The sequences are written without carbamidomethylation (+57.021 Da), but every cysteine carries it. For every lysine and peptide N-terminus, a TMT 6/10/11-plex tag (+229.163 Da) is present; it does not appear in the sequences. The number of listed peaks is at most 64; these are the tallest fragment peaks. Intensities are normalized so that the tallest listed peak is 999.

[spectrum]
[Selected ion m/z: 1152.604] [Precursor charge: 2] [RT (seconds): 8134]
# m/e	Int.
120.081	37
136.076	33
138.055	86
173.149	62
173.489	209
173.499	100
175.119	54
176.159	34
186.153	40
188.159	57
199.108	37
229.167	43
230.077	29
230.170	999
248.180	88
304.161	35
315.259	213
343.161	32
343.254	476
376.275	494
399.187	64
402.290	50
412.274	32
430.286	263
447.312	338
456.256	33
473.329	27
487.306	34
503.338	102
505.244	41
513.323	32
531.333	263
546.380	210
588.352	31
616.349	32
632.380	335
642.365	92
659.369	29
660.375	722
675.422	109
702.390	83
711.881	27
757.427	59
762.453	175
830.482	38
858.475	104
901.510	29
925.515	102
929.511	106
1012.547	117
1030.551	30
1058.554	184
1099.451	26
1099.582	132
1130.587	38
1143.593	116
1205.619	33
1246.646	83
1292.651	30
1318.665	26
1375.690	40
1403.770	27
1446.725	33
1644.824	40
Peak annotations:
m/z 120.081: Imm-F
m/z 136.076: Imm-Y
m/z 199.108: internal PT
m/z 230.170: cleaved tag
m/z 315.259: a1
m/z 343.254: b1
m/z 376.275: y1
m/z 399.187: internal EPTA
m/z 402.290: a2
m/z 412.274: b2-H2O
m/z 430.286: b2
m/z 447.312: y2
m/z 503.338: a3
m/z 513.323: b3-H2O
m/z 531.333: b3
m/z 546.380: y3
m/z 632.380: a4
m/z 642.365: b4-H2O
m/z 660.375: b4
m/z 675.422: y4
m/z 757.427: b5
m/z 762.453: y5
m/z 830.482: a6
m/z 858.475: b6
m/z 925.515: y6
m/z 929.511: b7
m/z 1012.547: y7
m/z 1058.554: b8
m/z 1099.582: y8
m/z 1143.593: p-H2O^2
m/z 1205.619: b9
m/z 1246.646: y9
m/z 1292.651: b10
m/z 1375.690: y10
m/z 1446.725: y11
m/z 1644.824: y13
Possible identities: {"LSTEPTAEFSSYSEVAK": "confident"}
Elemental formula: C97[13C]8H164N20[15N]2O35 | Monoisotopic mass: 2303.1939 Da | Intensity explained: 82% | Backbone bonds with an ion: 16 of 16 | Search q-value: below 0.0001 | Order not shown by the fragments: none

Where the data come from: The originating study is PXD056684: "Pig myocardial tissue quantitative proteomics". The biological material was derived from Sus scrofa domesticus. Sample conditions: strain: Large White; material: myocardial tissue. Peptides were produced with trypsin as the protease. Tandem mass spectra were obtained on Orbitrap Fusion by means of HCD fragmentation.